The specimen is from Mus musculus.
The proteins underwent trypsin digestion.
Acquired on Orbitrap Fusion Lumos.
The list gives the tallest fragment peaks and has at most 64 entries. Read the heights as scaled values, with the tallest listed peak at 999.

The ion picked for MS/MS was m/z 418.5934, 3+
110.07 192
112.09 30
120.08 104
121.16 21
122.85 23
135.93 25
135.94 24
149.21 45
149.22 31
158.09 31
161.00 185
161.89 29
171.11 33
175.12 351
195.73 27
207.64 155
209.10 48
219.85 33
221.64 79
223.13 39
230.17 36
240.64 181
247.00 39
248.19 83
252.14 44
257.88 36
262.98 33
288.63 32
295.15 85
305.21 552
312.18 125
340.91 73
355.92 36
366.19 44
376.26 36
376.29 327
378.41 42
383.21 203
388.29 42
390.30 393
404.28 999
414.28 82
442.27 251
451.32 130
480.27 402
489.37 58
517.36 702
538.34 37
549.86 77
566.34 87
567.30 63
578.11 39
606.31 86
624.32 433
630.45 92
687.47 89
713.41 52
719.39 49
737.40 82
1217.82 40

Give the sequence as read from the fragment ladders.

The precursor ion at m/z 418.5934 carries charge 3+, so its neutral mass is 1252.758 Da.

With water plus a proton (19.018) as the starting point, the y ladder from the C-terminus reads:
y1 175.12: +156.10 = R
y2 312.18: +137.06 = H
y3 383.21: +71.03 = A
y4 480.27: +97.06 = P
y5 567.30: +87.03 = S
y6 624.32: +57.02 = G
y7 737.40: +113.08 = L/I
Final y -> MH+: 516.37 = a gap that may be L/I + V, after taking off the terminal +304.21 (this step gives no order)

The b ions, taken from the N-terminus, build up from a proton (1.007):
b1 404.28: +403.27 = V with the terminal +304.21
b2 517.36: +113.08 = L/I
b3 630.45: +113.09 = L/I
b4 687.47: +57.02 = G

The sequence assigned to this spectrum is [TMTpro]-VILGSPAHR, and its computed mass is 1252.758 Da. The ladders do not distinguish L from I.

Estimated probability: 0.99
What each peak is: b1 (404.28), b2 (517.36), intact tag (305.21), y6 (624.32), y4 (480.27), y1 (175.12), a1 (376.29), y3 (383.21), imm(H) (110.07), y4^2 (240.64), y2 (312.18), b3 (630.45), b4 (687.47), y6-18 (606.31), y2-17 (295.15), y7 (737.40), y5 (567.30), a2 (489.37), y7-18 (719.39), AH internal (209.10), y3-17 (366.19), LG internal (171.11), y1-17 (158.09), imm(R-17) (112.09)